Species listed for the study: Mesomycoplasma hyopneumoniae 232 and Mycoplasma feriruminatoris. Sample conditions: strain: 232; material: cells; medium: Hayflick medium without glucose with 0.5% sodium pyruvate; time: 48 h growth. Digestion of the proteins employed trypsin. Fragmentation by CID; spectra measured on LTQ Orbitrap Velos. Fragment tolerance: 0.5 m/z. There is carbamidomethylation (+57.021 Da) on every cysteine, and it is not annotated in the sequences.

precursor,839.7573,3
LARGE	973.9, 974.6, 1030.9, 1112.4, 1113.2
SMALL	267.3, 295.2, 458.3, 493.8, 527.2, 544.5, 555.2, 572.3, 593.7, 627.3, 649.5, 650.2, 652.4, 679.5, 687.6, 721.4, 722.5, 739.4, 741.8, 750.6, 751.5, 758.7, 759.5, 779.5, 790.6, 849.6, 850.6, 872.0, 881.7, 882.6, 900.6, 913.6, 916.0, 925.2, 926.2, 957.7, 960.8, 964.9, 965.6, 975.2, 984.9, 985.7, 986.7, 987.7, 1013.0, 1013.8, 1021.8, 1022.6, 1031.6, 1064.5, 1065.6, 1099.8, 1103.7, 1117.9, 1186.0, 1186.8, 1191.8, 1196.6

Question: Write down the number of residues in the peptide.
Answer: The peptide has 22 residues.

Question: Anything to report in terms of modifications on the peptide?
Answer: No, none.

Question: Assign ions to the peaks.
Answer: y18^2 (973.9); y20^2 (1112.4); y19^2 (1030.9); a8 (974.6); y18^3 (649.5); y17^2 (925.2); y9 (986.7); y14^2 (758.7); y7 (750.6); y16^2 (881.7); a2 (267.3); b4 (572.3); b2 (295.2); y7 M+1 (751.5); y9 M+1 (987.7); y19-H2O^2 (1021.8)

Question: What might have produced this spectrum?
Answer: FFYNPSVFSQNSIHVASFLGQK (almost certain)

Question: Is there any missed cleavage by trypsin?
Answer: No.

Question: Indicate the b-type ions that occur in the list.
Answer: b2 and b4.

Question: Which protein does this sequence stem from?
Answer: DNA-directed RNA polymerase subunit alpha (rpoA, Q601I9, Mesomycoplasma hyopneumoniae), residues 88 to 109.

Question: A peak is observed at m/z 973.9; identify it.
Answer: The ion y18^2 accounts for m/z 973.9: the last 18 residues (PSVFSQNSIHVASFLGQK), charge 2+.